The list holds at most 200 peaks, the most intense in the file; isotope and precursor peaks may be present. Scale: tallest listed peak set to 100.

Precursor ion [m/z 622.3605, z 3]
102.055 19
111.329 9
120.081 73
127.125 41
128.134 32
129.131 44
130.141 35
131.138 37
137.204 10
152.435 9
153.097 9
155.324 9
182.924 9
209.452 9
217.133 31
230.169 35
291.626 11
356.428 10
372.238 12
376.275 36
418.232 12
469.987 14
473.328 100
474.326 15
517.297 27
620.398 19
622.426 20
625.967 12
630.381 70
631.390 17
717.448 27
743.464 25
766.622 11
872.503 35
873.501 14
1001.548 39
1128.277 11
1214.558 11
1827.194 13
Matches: {"[+229.1629]-GMVILEEFPFPK[+229.1629]": "99%"}
Modified residues: a TMT 6/10/11-plex tag on the N-terminus and a TMT 6/10/11-plex tag on K12; Explained intensity: 76%; Cleavages seen: 10 of 11; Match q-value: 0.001; From protein: KAT8 regulatory NSL complex subunit 1 like (KANSL1L, A0A8V0YAS4); Residues: 411-422; Species: Gallus gallus; Residues the ladder does not order: G1-M2
Peaks accounted for:
102.055 → imm E
120.081 → imm F
127.125 → reporter ion
128.134 → reporter ion
129.131 → reporter ion
130.141 → reporter ion
131.138 → reporter ion
230.169 → cleaved tag
376.275 → y1
418.232 → b2
473.328 → y2
517.297 → b3
620.398 → y3
630.381 → b4
631.390 → b4 13C
717.448 → y4
743.464 → b5
872.503 → b6
873.501 → b6 13C
1001.548 → b7

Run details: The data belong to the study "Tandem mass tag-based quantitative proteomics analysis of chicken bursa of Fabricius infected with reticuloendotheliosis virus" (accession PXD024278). The sample is from Gallus gallus. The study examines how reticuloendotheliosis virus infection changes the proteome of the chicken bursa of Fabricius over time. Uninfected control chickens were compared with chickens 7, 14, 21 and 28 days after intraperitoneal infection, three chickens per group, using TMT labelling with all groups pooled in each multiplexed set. Proteins were proteolysed with trypsin. Run on Q Exactive Plus, fragmented with HCD.